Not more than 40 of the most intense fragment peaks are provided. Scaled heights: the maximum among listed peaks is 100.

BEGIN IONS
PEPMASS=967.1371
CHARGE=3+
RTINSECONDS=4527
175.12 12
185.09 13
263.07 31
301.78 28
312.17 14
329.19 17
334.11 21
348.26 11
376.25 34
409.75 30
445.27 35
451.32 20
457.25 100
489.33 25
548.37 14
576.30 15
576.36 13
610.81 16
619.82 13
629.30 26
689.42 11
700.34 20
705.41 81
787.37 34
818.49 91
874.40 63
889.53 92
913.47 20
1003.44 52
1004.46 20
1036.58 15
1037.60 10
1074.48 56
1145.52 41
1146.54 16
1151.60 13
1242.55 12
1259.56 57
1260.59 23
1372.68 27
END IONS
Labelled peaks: 175.12 (y1), 263.07 (internal M(ox)D), 312.17 (y3-NH3), 329.19 (y3), 334.11 (internal AM(ox)D), 348.26 (a1), 376.25 (b1), 457.25 (y5), 489.33 (b2), 548.37 (a3), 576.36 (b3), 629.30 (y7), 700.34 (y8), 705.41 (b4), 787.37 (y9), 818.49 (b5), 874.40 (y10), 889.53 (b6), 1003.44 (y11), 1074.48 (y12), 1145.52 (y13), 1259.56 (y14)
Peptide call: (tmtpro)-ALSELAM(ox)DSSTTLNAAESSAGDGAGPR
Probability correct: 0.99
Chemical formula: C111[13C]7H196N32[15N]2O48S; Theoretical neutral mass: 2898.3837 Da; Intensity explained: 73%; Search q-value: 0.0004; Residues the ladder does not order: M7-L13, G21-D22, G23-A24, G25-P26

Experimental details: Taxon: Arabidopsis thaliana. Experimental condition: material: seedlings; medium: MS solid medium. Digestion: trypsin. Fragment spectra were generated by HCD and measured on Q Exactive HF.